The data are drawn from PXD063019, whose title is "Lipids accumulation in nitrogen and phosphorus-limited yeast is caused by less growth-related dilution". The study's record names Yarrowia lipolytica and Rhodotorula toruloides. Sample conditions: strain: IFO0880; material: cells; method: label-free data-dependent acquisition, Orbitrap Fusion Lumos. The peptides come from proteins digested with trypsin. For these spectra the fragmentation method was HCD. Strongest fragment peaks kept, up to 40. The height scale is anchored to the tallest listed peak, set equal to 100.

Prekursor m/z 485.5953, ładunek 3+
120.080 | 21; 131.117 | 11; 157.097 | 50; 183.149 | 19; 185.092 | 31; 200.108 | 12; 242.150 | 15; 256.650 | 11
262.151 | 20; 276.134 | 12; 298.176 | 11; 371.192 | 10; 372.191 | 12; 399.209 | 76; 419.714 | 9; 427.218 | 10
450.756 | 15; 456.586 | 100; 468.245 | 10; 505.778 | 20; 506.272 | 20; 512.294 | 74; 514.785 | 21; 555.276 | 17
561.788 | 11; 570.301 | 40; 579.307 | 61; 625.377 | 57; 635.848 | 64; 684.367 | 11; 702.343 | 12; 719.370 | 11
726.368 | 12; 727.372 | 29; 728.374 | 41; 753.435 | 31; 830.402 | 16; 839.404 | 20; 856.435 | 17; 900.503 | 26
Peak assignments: 262.151 -> y2 +SR; 399.209 -> y3 +H; 200.108 -> y3++; 512.294 -> y4 +I; 256.650 -> y4++; 625.377 -> y5 +I; 753.435 -> y6 +Q; 900.503 -> y7 +F; 450.756 -> y7++; 514.785 -> y8++ +Q; 579.307 -> y9++ +E; 635.848 -> y10++ +I; 684.367 -> y11++ +P; 456.586 -> y11+++; 185.092 -> b2 +SP; 298.176 -> b3 +I; 427.218 -> b4 +E; 555.276 -> b5 +Q; 702.343 -> b6 +F; 830.402 -> b7 +Q; 505.778 -> y8-H2O++; 506.272 -> y8-NH3++; 570.301 -> y9-H2O++; 157.097 -> a2; 242.150 -> int. QI; 276.134 -> int. QF; 371.192 -> int. IEQ; 468.245 -> int. PIEQ; 120.080 -> F immonium
Rank 1: SPIEQFQIIHSR, secure, 99%
Chemical formula: C65H103N19O19 | Error: -2.5 ppm | Cleavages seen: 10 of 11 | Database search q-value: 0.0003 | Measured neutral mass: 1453.764 Da